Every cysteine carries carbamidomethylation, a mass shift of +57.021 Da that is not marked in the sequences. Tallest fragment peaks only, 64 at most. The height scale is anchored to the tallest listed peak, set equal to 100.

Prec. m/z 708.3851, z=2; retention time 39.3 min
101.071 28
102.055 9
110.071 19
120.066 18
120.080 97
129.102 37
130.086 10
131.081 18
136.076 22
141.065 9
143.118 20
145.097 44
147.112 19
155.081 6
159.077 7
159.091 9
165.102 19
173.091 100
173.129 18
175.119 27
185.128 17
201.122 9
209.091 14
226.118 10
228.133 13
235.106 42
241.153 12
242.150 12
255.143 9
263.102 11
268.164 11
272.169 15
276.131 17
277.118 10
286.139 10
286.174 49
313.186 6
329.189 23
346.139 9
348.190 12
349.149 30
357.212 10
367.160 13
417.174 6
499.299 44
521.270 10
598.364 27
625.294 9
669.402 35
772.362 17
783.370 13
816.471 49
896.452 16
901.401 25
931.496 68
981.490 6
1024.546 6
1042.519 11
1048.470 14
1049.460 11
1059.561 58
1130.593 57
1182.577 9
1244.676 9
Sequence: TALAQDFAVGLGPR 0.99
Modifications: none
Elemental formula: C63H102N18O19
Calculated monoisotopic mass: 1414.7569 Da
Share of listed intensity explained: 61%
Taxon: Homo sapiens
Observed mass: 1414.756 Da
Residues the ladder does not order: T1-A2, G10-L11
Assignments: 101.071 immonium Q, 120.080 immonium F, 145.097 a2, 155.081 b2-H2O, 173.091 b2, 175.119 y1, 185.128 int(AL), 228.133 int(AVG), 235.106 int(DF-CO), 255.143 y2-NH3, 263.102 int(DF), 268.164 b3-H2O, 272.169 y2, 286.174 b3, 313.186 int(LAQ), 329.189 y3, 357.212 b4, 499.299 y5, 598.364 y6, 669.402 y7, 816.471 y8, 931.496 y9, 1042.519 y10-NH3, 1059.561 y10, 1130.593 y11

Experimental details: Sample from Homo sapiens. MS2 fragmentation method: HCD.